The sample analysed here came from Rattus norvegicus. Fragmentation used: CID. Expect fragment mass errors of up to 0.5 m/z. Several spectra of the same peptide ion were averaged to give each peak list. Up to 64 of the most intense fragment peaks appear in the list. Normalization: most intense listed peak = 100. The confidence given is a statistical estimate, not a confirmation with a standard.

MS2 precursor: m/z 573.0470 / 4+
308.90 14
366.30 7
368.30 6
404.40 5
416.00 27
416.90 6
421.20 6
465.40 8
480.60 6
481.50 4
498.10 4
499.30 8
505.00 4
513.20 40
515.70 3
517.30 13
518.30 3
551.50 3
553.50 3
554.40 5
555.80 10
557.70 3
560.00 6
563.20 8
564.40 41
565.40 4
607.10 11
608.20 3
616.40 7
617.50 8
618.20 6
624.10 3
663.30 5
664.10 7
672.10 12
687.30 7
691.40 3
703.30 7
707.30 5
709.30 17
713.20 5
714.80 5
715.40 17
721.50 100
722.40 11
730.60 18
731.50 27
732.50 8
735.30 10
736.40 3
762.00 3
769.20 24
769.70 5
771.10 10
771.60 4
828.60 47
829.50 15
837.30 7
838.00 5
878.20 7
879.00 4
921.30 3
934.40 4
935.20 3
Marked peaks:
308.90	y5++
404.40	y3
416.00	y7++ or y10+++
421.20	b4-H2O
513.20	y13+++
517.30	y4
518.30	y4 M+1
555.80	y14+++
616.40	y5
672.10	y11++
721.50	b12-H2O++
730.60	b12++
731.50	y6
732.50	y6 M+1
735.30	b6-H2O
769.20	y13++
771.10	b13-H2O++
828.60	b14-H2O++
Sequences that fit: {"ETAHWKPPPWNDVDVLKEK": "very high"}
PTMs: none; Chemical formula: C106H157N27O30; Share of listed intensity explained: 55%; From protein: NADH dehydrogenase [ubiquinone] iron-sulfur protein 2, mitochondrial (Ndufs2, Q641Y2); Residues the ladder does not order: E1-W5, P9-D12, K17-K19